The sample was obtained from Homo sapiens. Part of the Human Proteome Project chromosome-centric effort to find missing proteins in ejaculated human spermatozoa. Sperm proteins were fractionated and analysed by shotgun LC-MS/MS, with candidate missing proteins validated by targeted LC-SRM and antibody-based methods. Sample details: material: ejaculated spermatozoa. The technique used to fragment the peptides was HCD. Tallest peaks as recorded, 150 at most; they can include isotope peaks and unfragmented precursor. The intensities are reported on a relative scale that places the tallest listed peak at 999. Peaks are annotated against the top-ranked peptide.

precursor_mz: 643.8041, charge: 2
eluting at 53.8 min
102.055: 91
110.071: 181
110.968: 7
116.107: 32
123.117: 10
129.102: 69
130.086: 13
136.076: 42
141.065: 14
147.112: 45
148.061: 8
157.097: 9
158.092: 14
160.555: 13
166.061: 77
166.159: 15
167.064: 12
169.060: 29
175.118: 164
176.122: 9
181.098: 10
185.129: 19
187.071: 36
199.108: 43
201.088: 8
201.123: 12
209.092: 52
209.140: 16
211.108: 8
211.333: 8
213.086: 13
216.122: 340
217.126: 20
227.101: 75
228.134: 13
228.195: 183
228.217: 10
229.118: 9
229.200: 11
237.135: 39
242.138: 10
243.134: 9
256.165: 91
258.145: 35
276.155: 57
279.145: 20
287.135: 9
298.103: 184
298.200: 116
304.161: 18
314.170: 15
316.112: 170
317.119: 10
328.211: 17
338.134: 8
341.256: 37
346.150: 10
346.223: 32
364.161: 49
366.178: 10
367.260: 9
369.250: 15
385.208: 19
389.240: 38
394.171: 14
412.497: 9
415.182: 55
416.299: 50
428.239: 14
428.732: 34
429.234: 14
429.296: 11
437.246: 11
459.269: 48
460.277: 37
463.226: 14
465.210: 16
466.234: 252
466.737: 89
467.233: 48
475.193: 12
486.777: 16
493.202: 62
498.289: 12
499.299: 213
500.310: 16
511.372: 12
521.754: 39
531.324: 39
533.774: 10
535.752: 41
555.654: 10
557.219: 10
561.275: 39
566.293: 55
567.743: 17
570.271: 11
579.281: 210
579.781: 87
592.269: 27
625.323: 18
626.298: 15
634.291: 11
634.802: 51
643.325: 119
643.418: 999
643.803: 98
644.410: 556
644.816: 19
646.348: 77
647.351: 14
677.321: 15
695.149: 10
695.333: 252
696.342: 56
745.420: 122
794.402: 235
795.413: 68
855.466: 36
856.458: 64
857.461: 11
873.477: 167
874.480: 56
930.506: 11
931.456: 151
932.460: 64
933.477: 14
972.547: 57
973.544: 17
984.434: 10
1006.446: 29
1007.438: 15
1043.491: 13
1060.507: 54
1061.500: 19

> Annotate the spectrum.
175.12	y1+ +R
304.16	y2+ +E
566.29	y4+ +VY
695.33	y5+ +E
794.40	y6+ +V
931.46	y7+ +H
466.23	y7++
1060.51	y8+ +E
579.28	y9++ +P
227.10	b2+ +[Acetyl]-SP
493.20	b4+ +EH
592.27	b5+ +V
158.09	y1-NH3+
287.14	y2-NH3+
677.32	y5-H2O+
521.75	y8-H2O++
570.27	y9-H2O++
209.09	b2-H2O+
338.13	b3-H2O+
475.19	b4-H2O+
102.06	a1+
199.11	a2+
465.21	a4+
634.80	prec-H2O++
643.80	prec++
346.15	internal-PEH-H2O
364.16	internal-PEH
366.18	internal-EHV
463.23	internal-PEHV
110.07	Imm-H
136.08	Imm-Y
176.12	y1+ isotope
466.74	y7++ isotope
579.78	y9++ isotope
696.34	y5+ isotope
932.46	y7+ isotope

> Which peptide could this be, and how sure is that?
{"[Acetyl]-SPEHVEVYER": 0.99}